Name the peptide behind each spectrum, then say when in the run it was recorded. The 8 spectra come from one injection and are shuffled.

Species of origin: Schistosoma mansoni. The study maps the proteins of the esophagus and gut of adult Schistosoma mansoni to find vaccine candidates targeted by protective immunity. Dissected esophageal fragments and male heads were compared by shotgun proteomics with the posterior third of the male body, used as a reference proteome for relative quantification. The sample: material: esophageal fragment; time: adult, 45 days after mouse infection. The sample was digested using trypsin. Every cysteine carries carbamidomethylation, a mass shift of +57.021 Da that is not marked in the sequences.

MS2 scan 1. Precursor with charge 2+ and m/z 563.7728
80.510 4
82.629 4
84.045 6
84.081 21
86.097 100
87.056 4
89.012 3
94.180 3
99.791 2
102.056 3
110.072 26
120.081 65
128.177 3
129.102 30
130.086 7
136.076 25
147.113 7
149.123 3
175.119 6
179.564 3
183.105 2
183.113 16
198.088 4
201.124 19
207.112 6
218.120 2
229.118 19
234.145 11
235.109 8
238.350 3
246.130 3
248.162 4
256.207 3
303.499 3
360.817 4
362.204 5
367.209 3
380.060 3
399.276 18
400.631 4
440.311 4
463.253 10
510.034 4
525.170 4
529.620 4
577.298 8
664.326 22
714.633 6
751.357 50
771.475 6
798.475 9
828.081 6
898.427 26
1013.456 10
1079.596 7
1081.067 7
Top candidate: LDFSSNTQSK, near certain, 99%
Labelled peaks:
147.113	y1
234.145	y2
362.204	y3
463.253	y4
577.298	y5
664.326	y6
751.357	y7
898.427	y8
1013.456	y9
229.118	b2
129.102	y1-H2O
130.086	y1-NH3
201.124	a2
207.112	int FS-CO
235.109	int FS
84.045	immonium Q-NH3
84.081	immonium K-NH3
86.097	immonium L/I
87.056	immonium N
120.081	immonium F
RT: 28.7 min

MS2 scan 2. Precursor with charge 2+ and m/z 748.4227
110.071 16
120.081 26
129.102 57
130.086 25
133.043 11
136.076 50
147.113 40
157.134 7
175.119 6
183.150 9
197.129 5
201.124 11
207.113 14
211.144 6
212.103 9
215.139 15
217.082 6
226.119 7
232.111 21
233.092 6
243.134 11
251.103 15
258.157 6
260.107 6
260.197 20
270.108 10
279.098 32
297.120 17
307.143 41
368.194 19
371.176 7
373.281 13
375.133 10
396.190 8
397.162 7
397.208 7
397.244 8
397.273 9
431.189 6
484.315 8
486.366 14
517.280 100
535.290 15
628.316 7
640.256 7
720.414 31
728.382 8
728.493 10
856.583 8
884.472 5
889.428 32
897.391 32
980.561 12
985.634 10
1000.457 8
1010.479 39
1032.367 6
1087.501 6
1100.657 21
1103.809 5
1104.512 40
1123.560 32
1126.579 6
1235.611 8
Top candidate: [Gln->pyro-Glu]-QQGVDEKEILLLK, near certain, 99%
Labelled peaks:
147.113	y1
260.197	y2
373.281	y3
486.366	y4
728.493	y6
856.583	y7
985.634	y8
1100.657	y9
297.120	b3
396.190	b4
640.256	b6
897.391	b8
1010.479	b9
1123.560	b10
129.102	y1-H2O
130.086	y1-NH3
484.315	y8-H2O^2+
212.103	a2
368.194	a4
RT: 56.3 min

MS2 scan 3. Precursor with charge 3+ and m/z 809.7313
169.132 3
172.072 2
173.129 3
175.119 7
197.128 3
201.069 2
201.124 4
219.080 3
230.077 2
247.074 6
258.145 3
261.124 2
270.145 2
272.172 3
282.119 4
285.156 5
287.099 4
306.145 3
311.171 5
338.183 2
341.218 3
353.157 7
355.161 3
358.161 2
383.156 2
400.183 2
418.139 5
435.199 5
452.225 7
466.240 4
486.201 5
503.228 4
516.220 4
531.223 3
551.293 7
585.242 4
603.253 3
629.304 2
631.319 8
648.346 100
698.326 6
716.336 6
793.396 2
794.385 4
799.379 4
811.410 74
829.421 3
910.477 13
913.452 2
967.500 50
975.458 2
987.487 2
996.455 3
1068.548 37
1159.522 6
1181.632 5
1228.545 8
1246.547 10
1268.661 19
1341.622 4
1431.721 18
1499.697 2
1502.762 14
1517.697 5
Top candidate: MDNGLIGSHAYSLTGVYPVNYR, near certain, 99%
Labelled peaks:
175.119	y1
338.183	y2
452.225	y3
551.293	y4
648.346	y5
811.410	y6
910.477	y7
967.500	y8
1068.548	y9
1181.632	y10
1268.661	y11
1431.721	y12
1502.762	y13
247.074	b2
418.139	b4
531.223	b5
996.455	b10
1159.522	b11
1246.547	b12
1517.697	b15
435.199	y3-NH3
631.319	y5-NH3
794.385	y6-NH3
1228.545	b12-H2O
1341.622	b13-H2O
1499.697	b15-H2O
219.080	a2
503.228	a5
169.132	int PV-CO
172.072	int NG
173.129	int SL-CO
197.128	int PV
201.124	int SL
230.077	int DN
258.145	int IGS
261.124	int YP
282.119	int GSH
285.156	int NGL
287.099	int DNG
311.171	int PVN
341.218	int GLIG
353.157	int GSHA
400.183	int DNGL
RT: 59.0 min

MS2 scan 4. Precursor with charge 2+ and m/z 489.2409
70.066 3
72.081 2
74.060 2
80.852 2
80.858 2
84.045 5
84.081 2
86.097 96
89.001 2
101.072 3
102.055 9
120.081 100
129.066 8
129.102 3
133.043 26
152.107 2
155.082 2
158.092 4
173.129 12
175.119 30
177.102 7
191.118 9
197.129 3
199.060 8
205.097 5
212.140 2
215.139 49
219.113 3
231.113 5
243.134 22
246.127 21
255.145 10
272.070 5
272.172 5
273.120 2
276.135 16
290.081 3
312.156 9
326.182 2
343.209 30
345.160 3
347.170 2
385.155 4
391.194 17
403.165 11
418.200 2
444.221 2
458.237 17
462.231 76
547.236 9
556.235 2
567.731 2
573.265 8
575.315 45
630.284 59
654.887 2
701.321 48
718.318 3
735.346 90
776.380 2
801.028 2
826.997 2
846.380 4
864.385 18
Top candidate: LECIATDR, near certain, 99%
Labelled peaks:
175.119	y1
391.194	y3
462.231	y4
575.315	y5
735.346	y6
864.385	y7
243.134	b2
403.165	b3
158.092	y1-NH3
273.120	y2-NH3
444.221	y4-H2O
718.318	y6-NH3
846.380	y7-H2O
385.155	b3-H2O
215.139	a2
272.070	int EC-H2O
290.081	int EC
345.160	int CIA
74.060	immonium T
84.045	immonium E-H2O
86.097	immonium L/I
102.055	immonium E
133.043	immonium C(cam)
RT: 27.1 min

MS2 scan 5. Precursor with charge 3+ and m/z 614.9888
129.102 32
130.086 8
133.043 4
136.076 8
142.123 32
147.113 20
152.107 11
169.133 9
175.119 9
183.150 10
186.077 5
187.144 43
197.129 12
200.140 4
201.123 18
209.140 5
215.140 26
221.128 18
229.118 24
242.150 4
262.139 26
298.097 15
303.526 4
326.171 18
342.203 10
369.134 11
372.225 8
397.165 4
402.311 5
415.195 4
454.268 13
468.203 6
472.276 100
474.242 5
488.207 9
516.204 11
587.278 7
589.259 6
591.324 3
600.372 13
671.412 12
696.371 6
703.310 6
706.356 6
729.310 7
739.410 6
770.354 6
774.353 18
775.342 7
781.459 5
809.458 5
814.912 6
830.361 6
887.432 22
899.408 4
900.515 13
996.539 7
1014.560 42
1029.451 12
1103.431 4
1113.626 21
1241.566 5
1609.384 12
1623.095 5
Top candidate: LTFACHVNTQAKPLDK, near certain, 99%
Labelled peaks:
147.113	y1
262.139	y2
472.276	y4
600.372	y5
671.412	y6
900.515	y8
1014.560	y9
1113.626	y10
814.912	y14^2+
215.140	b2
129.102	y1-H2O
130.086	y1-NH3
454.268	y4-H2O
781.459	y7-H2O
996.539	y9-H2O
197.129	b2-H2O
187.144	a2
200.140	int AK
201.123	int LD-CO
229.118	int LD
298.097	int CH
326.171	int PLD
369.134	int ACH
397.165	int CHV
415.195	int NTQA
468.203	int ACHV
516.204	int FACH
133.043	immonium C(cam)
RT: 33.8 min

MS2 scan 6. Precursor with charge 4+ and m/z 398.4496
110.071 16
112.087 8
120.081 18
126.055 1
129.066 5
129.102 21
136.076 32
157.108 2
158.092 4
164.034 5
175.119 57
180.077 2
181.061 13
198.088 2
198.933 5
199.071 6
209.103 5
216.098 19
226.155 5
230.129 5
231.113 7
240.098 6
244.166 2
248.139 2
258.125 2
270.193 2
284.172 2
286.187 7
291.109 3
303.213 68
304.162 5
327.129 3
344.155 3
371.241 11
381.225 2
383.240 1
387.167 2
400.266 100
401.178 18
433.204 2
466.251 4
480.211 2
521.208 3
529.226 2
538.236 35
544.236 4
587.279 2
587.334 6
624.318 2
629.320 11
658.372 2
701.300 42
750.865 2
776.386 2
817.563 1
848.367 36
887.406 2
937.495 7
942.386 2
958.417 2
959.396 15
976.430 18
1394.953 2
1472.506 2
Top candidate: SQQFYHREDPKR, near certain, 99%
Labelled peaks:
175.119	y1
303.213	y2
400.266	y3
937.495	y7
624.318	y9^2+
216.098	b2
344.155	b3
157.108	y1-H2O
158.092	y1-NH3
286.187	y2-NH3
383.240	y3-NH3
198.088	b2-H2O
199.071	b2-NH3
327.129	b3-NH3
387.167	b6-H2O^2+
226.155	int PK
401.178	int RED
538.236	int HRED
110.071	immonium H
112.087	immonium R-NH3
120.081	immonium F
136.076	immonium Y
RT: 19.6 min

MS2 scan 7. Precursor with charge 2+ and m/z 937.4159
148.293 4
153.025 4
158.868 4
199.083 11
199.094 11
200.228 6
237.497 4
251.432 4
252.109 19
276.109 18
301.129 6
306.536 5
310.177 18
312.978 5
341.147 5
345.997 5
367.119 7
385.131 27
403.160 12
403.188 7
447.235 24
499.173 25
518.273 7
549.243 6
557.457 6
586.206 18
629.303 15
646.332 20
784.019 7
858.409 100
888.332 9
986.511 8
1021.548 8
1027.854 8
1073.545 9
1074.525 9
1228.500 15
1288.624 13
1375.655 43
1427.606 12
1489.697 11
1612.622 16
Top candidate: SCHNSSQSKPDQAHYK, near certain, 99%
Labelled peaks:
310.177	y2
447.235	y3
518.273	y4
646.332	y5
858.409	y7
986.511	y8
1073.545	y9
1288.624	y11
1375.655	y12
1489.697	y13
385.131	b3
499.173	b4
586.206	b5
888.332	b8
1228.500	b11
1427.606	b13
629.303	y5-NH3
367.119	b3-H2O
252.109	int HN
301.129	int HY
341.147	int PDQ
549.243	int PDQAH
RT: 14.0 min

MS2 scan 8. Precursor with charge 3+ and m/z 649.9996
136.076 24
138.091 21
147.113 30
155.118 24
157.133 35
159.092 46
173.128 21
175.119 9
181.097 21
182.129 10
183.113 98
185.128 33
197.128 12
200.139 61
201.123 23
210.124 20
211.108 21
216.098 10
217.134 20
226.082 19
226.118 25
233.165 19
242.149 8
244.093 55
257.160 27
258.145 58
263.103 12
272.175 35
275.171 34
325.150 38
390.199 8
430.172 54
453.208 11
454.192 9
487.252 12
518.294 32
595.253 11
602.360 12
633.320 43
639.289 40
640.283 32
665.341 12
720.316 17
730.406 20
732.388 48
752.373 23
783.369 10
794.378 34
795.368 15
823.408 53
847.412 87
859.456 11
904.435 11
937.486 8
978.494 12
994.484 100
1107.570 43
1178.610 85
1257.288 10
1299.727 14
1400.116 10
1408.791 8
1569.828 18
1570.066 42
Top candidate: QVNEWIALFDVDKDQK, near certain, 99%
Labelled peaks:
147.113	y1
275.171	y2
138.091	y2^2+
390.199	y3
518.294	y4
633.320	y5
732.388	y6
847.412	y7
994.484	y8
1107.570	y9
1178.610	y10
257.160	y2-H2O
258.145	y2-NH3
210.124	b2-H2O
211.108	b2-NH3
325.150	b3-NH3
453.208	b4-H2O
454.192	b4-NH3
639.289	b5-H2O
752.373	b6-H2O
823.408	b7-H2O
937.486	b8-NH3
200.139	a2
157.133	int IA-CO
185.128	int IA
216.098	int NE-CO
226.082	int NE-H2O
244.093	int NE
263.103	int FD
430.172	int NEW
159.092	immonium W
RT: 66.4 min